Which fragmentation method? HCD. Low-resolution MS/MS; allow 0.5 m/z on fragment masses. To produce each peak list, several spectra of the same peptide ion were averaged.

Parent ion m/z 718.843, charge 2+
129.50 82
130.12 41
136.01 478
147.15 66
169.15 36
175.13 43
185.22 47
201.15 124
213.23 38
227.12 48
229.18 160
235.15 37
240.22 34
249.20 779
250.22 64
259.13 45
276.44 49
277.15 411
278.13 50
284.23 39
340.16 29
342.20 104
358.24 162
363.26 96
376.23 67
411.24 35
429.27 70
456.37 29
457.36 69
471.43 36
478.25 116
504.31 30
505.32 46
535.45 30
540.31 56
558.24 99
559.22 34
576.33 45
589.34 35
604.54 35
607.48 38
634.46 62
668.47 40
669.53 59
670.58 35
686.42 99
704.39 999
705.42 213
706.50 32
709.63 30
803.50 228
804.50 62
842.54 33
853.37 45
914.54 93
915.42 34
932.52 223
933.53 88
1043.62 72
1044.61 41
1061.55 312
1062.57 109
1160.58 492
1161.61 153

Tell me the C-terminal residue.
Lysine (K)

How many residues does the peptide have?
12 residues long.

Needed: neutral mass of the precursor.
The neutral mass is 1435.671 Da, from (m/z − 1.00728) × 2.

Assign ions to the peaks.
147.15 is y1, 363.26 is y3, 478.25 is y4, 704.39 is y6, 803.50 is y7, 932.52 is y8, 1061.55 is y9, 1160.58 is y10, 277.15 is b2, 376.23 is b3, 505.32 is b4, 634.46 is b5, 1161.61 is b10, 130.12 is y1-NH3, 589.34 is y5-H2O, 686.42 is y6-H2O, 914.54 is y8-H2O, 1043.62 is y9-H2O, 358.24 is b3-H2O, 249.20 is a2, 705.42 is y6 iso1, 804.50 is y7 iso1, 933.53 is y8 iso1, 1044.61 is y9-H2O iso1, 1062.57 is y9 iso1

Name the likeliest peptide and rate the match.
YIVEEVPEDSEK - 99%

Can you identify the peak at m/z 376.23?
That peak, m/z 376.23, is b3: the first 3 residues (YIV), charge 1+.